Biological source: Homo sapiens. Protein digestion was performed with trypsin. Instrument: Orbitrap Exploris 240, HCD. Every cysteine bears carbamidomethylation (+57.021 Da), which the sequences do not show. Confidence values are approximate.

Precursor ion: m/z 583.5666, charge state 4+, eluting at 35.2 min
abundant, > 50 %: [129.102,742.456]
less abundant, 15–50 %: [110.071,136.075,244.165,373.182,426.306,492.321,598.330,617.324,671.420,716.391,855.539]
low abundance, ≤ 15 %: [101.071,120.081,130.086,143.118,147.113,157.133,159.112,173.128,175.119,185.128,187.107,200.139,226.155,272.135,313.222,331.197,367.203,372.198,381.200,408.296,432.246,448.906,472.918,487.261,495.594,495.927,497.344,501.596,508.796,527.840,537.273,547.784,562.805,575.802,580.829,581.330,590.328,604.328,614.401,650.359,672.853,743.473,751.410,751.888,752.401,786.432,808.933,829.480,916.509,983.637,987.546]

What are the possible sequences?
RDTPKYGLIYHASLVGQTSPK [0.99]

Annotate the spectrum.
129.102: y_1-H2O
110.071: imm H
136.075: imm Y
373.182: b_3
617.324: y_6
244.165: y_2
598.330: b_5
716.391: y_7
916.509: y_9
448.906: b_11+++
501.596: b_13+++
226.155: y_2-H2O
147.113: y_1
987.546: y_10
604.328: b_10++
672.853: b_11++
272.135: b_2
381.200: b_6++
372.198: b_6-H2O++
751.888: b_13++
829.480: y_8
101.071: imm Q
331.197: y_3
562.805: y_11++
130.086: y_1-NH3
432.246: y_4

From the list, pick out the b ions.
b2, b3, b5, b6, b10, b11 and b13.

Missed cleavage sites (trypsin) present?
No cut occurred after R1 and K5, so the count is 2.

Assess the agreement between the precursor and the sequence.
The m/z should be 583.5668 in theory, so the error is -0.4 ppm.

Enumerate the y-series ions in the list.
y1, y2, y3, y4, y6, y7, y8, y9, y10 and y11.